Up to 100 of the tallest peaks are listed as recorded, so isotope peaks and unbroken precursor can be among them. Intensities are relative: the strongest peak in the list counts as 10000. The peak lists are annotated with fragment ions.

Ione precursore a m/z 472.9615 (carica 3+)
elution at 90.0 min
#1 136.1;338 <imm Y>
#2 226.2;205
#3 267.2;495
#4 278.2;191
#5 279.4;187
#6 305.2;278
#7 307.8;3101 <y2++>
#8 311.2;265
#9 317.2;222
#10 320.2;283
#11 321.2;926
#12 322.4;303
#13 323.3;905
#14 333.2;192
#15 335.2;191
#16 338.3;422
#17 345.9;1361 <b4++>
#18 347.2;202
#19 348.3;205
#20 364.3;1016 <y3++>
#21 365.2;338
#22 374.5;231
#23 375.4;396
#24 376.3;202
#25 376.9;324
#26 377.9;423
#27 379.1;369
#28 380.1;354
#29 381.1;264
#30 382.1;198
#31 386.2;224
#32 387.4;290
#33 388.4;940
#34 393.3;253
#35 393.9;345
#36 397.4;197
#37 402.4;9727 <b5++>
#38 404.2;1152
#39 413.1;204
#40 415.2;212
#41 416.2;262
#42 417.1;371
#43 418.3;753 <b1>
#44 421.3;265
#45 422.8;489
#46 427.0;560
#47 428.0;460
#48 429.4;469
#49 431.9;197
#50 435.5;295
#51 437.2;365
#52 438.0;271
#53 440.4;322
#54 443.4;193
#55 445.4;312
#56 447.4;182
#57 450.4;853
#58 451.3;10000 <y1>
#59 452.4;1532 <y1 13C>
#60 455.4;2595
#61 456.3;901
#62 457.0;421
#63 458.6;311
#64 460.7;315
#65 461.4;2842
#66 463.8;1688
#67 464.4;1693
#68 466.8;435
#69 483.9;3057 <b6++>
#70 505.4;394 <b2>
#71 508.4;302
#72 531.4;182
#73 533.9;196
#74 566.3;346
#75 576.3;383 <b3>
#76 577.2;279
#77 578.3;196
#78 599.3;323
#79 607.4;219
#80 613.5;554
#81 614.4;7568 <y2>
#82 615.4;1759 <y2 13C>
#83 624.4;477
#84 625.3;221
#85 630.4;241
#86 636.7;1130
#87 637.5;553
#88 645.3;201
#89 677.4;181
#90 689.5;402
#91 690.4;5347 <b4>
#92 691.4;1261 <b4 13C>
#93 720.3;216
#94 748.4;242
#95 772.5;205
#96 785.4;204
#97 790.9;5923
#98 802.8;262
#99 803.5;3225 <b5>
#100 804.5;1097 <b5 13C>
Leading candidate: (+304.21)-ISANLYK(+304.21) (confidence 0.95)
Mods: a TMTpro tag on the N-terminus and a TMTpro tag on K7 | Monoisotopic mass: 1415.8633 Da | Explained intensity: 55% | Bond coverage: 6 of 6 | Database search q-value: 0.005 | Taxon: Homo sapiens | Precursor neutral mass: 1415.863 Da

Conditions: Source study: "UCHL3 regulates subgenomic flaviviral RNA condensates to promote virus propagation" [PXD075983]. Sample organism: Homo sapiens. The sample: strain: HEK293; material: streptavidin pulldown of cell lysate; extract: biotinylated proteins (BASU proximity labelling, streptavidin enrichment); mixed conditions: ZIKV sfRNA-BoxB or control RNA motif, Zika virus or mock infection. Digestion was done with trypsin. Setup: Q Exactive HF, CID. Expect fragment mass errors of up to 0.5 m/z.